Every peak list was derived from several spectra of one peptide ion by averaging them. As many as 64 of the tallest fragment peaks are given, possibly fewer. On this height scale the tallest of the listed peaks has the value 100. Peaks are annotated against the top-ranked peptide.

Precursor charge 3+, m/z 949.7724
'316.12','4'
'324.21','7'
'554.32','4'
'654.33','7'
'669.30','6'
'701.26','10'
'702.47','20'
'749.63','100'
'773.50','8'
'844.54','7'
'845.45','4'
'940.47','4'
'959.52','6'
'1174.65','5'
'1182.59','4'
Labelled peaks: y(8) = 702.47 | y(9) = 773.50 | y(10) = 844.54 | y(11) = 959.52 | y(14) = 1174.65 | y(16)(2+) = 701.26 | y(17)(2+) = 749.63 | b(3) = 316.12 | b(7) = 669.30 | b(10) = 940.47 | y(10)+i = 845.45
Hits:
1. AEDAPNAAAEGGQPAPPEGSADAAPSATAGAK | probable
PTMs: none
Formula: C117H183N35O48
Calculated monoisotopic mass: 2846.2955 Da
Explained intensity: 89%
Residues the ladder does not order: A1-D3, A4-A7, A8-E10, G11-A15, P17-E18, G19-A21, P25-K32

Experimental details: Species: Zea mays. Fragmentation | HCD. Fragment tolerance: 0.5 m/z.